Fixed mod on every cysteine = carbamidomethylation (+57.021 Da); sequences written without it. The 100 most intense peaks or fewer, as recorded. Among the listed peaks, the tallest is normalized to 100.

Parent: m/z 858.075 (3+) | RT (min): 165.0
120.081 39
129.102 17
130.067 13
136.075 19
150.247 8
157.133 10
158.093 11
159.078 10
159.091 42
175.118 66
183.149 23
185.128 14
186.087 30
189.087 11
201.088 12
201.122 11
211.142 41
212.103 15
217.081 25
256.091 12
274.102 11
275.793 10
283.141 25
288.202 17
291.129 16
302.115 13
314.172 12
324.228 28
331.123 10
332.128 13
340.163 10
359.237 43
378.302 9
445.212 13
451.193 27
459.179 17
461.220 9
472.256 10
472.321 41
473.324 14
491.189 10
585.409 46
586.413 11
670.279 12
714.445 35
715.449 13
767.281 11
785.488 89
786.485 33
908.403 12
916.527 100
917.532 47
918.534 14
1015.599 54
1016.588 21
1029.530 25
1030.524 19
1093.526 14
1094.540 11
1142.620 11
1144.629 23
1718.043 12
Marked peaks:
157.13: internal-LA-CO
158.09: y1-NH3
159.08: b2
159.09: immonium W
175.12: y1
185.13: internal-LA
186.09: internal-QG
189.09: internal-SE-CO
201.09: internal-AE
212.10: internal-PN
217.08: internal-SE
256.09: b3-H2O
274.10: b3
283.14: internal-QGP
288.20: y2
302.12: internal-WD
314.17: internal-AEI
331.12: internal-SDQ
332.13: internal-MAE
340.16: internal-GPNA
359.24: y3
445.21: internal-MAEI
459.18: b5
472.32: y4
473.32: y4 13C
585.41: y5
586.41: y5 13C
670.28: b7
714.45: y6
715.45: y6 13C
785.49: y7
786.49: y7 13C
908.40: b10-H2O
916.53: y8
917.53: y8 13C
918.53: y8 13C2
1015.60: y9
1144.63: y10
Rank 1: ASDQGPNAGQWDNSEVMAEILALR, very high
Formula: C108H170N32O39S; Theoretical neutral mass: 2571.2024 Da; Intensity explained: 70%; Bonds covered: 14 of 23; Organism: Proteus mirabilis; Precursor neutral mass: 2571.203 Da; Stretches of unproven order: A1-S2, Q4-G5, P6-N7, A8-S14

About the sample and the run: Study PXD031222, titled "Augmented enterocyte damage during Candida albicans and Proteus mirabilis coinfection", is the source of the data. Species listed for the study: Candida albicans and Proteus mirabilis HI4320. Proteolytic enzyme: trypsin. Instrument: Q Exactive HF.